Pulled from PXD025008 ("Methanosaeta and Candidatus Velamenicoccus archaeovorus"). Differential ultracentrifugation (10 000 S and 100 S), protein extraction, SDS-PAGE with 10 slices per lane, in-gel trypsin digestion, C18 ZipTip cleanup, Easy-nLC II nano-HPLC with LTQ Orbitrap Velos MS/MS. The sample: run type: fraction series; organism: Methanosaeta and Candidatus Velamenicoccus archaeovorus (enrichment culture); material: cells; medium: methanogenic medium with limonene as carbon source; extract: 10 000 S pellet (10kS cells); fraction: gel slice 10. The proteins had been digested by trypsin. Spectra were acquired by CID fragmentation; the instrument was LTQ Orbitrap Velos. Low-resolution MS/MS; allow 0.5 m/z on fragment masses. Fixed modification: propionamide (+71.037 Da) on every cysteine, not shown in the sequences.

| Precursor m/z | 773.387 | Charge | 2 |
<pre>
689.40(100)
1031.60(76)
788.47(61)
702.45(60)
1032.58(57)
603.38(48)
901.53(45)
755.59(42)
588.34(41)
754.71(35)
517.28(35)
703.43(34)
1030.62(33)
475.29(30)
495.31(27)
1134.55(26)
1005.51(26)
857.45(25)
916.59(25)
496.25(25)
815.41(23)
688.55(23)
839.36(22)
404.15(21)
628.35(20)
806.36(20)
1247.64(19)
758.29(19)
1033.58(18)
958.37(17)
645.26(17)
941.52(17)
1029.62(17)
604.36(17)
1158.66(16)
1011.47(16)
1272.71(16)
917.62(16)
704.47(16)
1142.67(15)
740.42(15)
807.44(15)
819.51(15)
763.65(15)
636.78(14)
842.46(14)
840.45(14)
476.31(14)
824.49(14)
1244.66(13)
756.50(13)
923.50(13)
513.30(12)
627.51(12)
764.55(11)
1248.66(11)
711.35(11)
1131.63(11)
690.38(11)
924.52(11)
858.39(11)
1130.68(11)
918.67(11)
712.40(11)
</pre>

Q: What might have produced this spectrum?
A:
#1 SWNQELVTALNDR | high, 99%

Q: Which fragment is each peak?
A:
  689.40 y(6)
  788.47 y(7)
  901.53 y(8)
  588.34 y(5)
  517.28 y(4)
  1030.62 y(9)
  857.45 b(7)
  839.36 b(7)-H2O
  404.15 y(3)
  758.29 b(6)
  645.26 b(5)
  941.52 b(8)-NH3
  1029.62 b(9)
  1158.66 y(10)
  1011.47 b(9)-H2O
  1272.71 y(11)
  1142.67 b(10)
  740.42 b(6)-H2O
  690.38 y(6) 13C
  858.39 b(7) 13C

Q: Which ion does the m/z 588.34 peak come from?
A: m/z 588.34 is identified as y(5), representing the last 5 residues (ALNDR), charge 1+.

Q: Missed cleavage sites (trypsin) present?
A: No, none.